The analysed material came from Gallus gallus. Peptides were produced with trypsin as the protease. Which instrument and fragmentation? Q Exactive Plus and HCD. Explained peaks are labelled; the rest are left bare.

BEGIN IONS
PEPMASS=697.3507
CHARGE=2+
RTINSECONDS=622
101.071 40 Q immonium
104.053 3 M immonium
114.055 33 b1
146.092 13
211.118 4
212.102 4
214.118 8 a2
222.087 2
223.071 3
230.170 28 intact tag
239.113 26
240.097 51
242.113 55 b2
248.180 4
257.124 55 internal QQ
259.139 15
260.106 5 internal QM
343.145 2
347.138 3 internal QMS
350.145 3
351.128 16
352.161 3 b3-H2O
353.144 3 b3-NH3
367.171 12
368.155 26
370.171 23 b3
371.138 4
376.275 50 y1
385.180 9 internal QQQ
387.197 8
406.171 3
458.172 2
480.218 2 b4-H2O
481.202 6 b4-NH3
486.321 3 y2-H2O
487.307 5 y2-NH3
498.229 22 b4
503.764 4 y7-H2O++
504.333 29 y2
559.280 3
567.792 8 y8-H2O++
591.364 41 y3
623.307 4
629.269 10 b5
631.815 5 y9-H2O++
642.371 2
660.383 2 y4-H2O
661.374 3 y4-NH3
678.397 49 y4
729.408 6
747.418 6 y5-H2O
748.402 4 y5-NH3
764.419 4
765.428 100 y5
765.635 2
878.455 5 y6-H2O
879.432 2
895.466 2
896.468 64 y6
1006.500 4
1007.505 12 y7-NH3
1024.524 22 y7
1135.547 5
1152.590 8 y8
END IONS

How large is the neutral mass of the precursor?
1392.687 Da, the result of (m/z minus 1.00728) times 2.

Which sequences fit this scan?
(ac)-AQQQMSSSQK(tmt)
Conf.: 99%
Next best: n/a

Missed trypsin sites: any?
None present.